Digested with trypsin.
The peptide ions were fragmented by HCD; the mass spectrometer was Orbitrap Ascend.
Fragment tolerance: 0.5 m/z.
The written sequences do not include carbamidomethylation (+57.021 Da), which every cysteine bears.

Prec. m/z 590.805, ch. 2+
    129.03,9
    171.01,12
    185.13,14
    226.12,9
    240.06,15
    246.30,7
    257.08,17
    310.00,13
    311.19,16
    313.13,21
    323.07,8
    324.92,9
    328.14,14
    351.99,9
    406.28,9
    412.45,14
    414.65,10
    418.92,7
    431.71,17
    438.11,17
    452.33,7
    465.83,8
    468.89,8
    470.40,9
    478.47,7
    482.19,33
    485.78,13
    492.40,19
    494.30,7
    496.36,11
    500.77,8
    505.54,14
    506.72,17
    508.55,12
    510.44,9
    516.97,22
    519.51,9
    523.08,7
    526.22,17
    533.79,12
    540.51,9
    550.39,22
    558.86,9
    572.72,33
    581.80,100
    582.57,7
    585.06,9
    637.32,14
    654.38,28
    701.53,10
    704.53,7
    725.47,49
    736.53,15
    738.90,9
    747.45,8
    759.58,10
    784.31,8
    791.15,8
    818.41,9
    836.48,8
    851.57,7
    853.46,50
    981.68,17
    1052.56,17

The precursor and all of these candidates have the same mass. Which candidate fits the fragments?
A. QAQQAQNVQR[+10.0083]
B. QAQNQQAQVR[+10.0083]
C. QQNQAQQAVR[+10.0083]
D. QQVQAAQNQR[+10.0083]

The answer is A, QAQQAQNVQR[+10.0083]. How many b and y ions does each candidate match? 10 for A, 6 for B, 3 for C and 4 for D.

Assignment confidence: 0.99
Annotated peaks: 581.80 is precursor-H2O^2, 853.46 is y7, 725.47 is y6, 654.38 is y5, 313.13 is y2, 526.22 is y4, 1052.56 is y9, 311.19 is b3-NH3, 328.14 is b3, 637.32 is b6-H2O or y5-NH3, 185.13 is y1, 836.48 is y7-NH3